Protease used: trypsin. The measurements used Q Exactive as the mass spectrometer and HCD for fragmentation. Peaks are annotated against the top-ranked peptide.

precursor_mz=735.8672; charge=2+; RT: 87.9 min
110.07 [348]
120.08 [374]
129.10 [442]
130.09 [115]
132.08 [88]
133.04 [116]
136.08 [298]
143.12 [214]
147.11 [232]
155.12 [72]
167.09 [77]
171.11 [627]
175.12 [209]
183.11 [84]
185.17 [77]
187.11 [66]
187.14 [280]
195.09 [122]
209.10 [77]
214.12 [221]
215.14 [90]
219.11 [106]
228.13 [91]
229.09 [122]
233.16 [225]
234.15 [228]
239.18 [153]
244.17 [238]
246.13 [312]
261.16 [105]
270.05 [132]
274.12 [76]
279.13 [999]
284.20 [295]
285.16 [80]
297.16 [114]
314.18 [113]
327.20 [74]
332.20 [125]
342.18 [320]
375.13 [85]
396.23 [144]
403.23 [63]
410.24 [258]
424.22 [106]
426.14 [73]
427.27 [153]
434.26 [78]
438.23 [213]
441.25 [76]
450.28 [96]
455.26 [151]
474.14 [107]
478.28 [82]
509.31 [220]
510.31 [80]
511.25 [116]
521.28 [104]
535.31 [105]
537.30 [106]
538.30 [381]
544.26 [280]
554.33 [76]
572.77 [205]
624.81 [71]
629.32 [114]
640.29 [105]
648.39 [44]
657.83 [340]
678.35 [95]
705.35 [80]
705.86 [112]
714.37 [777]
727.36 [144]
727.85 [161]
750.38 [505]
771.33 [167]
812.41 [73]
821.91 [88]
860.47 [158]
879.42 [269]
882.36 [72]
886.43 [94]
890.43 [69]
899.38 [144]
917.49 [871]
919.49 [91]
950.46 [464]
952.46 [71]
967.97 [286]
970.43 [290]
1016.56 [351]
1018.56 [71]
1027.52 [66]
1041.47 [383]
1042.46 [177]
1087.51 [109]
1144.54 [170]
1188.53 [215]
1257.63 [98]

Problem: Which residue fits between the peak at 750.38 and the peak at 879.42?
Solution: Measured gap 129.04 versus residue mass 129.04: a match to glutamate (E).

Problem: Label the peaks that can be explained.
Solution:
110.07: imm(H)
129.10: a1
136.08: imm(Y)
175.12: y1
214.12: b2
228.13: int. GLG
327.20: b3
521.28: b5
538.30: y4
544.26: y9²⁺
572.77: y10²⁺
629.32: y11²⁺
657.83: y12²⁺
727.36: p-NH3²⁺
750.38: y6
879.42: y7
950.46: y8
1087.51: y9
1144.54: y10
1257.63: y11

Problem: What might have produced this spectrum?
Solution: (carb)-IGLGHAEPDSYLR
Certainty: fairly confident

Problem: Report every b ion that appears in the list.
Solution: b2, b3 and b5.

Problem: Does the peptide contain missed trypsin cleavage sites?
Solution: No missed sites.

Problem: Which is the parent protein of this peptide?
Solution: Uncharacterized protein (NEMVEDRAFT_v1g247874, A7SX05), residues 205 to 217.

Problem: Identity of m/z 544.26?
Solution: m/z 544.26 corresponds to y9²⁺, i.e. the last 9 residues (HAEPDSYLR), charge 2+.